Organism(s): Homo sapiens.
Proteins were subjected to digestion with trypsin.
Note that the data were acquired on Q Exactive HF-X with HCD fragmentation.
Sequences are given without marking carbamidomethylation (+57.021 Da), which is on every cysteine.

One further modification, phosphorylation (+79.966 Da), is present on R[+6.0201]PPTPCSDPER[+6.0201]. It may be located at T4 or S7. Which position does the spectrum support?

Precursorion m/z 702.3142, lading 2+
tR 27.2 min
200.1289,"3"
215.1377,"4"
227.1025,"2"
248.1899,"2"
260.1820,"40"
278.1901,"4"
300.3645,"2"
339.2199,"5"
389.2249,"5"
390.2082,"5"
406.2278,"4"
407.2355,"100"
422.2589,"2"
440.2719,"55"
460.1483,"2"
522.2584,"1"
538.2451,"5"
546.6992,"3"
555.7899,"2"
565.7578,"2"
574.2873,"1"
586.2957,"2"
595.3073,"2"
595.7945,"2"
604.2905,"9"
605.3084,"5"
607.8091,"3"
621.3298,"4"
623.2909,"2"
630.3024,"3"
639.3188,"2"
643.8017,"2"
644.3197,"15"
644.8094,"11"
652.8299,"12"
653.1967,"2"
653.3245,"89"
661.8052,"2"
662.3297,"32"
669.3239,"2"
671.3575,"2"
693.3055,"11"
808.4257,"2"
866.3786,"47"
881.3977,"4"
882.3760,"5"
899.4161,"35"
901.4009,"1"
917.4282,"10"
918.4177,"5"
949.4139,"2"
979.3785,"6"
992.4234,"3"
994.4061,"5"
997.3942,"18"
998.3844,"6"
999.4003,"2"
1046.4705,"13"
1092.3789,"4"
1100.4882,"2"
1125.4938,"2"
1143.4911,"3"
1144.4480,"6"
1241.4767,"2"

With the modification at T4, the peptide reads R[+6.0201]PPT[+79.9663]PCSDPER[+6.0201]. Judged by b4 at 538.2451 and y7 at 866.3786, the fit is to T4 and not to S7.

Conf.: 95%
Runners-up: PR[+6.0201]PT[+79.9663]PCSDPER[+6.0201], probability 5%
Assignments, assuming the first: 407.24 [y3] | 522.26 [y4] | 866.38 [y7] | 1144.45 [y9] | 260.18 [b2] | 538.25 [b4] | 997.39 [b8] | 389.22 [y3-H2O] | 390.21 [y3-NH3] | 949.41 [y8-H3PO4] | 1046.47 [y9-H3PO4] | 440.27 [b4-H3PO4] | 899.42 [b8-H3PO4] | 979.38 [b8-H2O] | 653.32 [precursor-H3PO4++] | 693.31 [precursor-H2O++] | 227.10 [internal PE] | 460.15 [internal PCSD]